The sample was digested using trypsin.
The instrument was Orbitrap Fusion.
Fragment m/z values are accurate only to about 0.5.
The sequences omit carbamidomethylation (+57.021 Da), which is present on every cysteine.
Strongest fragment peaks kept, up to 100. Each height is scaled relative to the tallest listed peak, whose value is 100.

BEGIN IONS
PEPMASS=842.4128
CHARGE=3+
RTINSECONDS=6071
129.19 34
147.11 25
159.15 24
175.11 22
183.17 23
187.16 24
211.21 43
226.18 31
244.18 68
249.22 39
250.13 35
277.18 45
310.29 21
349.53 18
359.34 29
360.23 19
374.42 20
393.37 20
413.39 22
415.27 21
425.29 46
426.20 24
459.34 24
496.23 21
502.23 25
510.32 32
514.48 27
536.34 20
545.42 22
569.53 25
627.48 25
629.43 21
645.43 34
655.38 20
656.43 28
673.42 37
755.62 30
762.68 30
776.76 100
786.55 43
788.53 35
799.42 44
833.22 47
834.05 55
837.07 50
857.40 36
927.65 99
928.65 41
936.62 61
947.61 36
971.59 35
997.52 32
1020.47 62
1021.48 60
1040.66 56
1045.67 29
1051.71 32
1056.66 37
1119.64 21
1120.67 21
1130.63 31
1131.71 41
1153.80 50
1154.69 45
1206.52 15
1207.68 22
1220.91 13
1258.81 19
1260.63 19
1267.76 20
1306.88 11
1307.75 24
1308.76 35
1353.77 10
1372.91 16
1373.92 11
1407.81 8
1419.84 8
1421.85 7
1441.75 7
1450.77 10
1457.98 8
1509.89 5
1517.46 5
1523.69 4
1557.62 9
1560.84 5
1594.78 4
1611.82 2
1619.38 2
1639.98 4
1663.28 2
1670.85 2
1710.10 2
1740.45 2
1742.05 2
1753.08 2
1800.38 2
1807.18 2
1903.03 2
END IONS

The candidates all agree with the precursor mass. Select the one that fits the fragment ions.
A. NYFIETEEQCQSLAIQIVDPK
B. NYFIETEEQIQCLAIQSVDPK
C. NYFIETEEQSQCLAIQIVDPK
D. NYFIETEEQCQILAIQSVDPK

Option: B; peptide: NYFIETEEQIQCLAIQSVDPK. Compare the matched b and y ions: 6 for A, 15 for B, 6 for C and 11 for D.

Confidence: 0.99
Assignments:
129.19  y1-H2O
147.11  y1
226.18  y2-H2O
244.18  y2
359.34  y3
425.29  b3
545.42  y5
655.38  y6-H2O
656.43  y6-NH3
673.42  y6
786.55  y7
857.40  y8
1130.63  y10
1206.52  y20++
1258.81  y11
1267.76  b10
1353.77  y12-H2O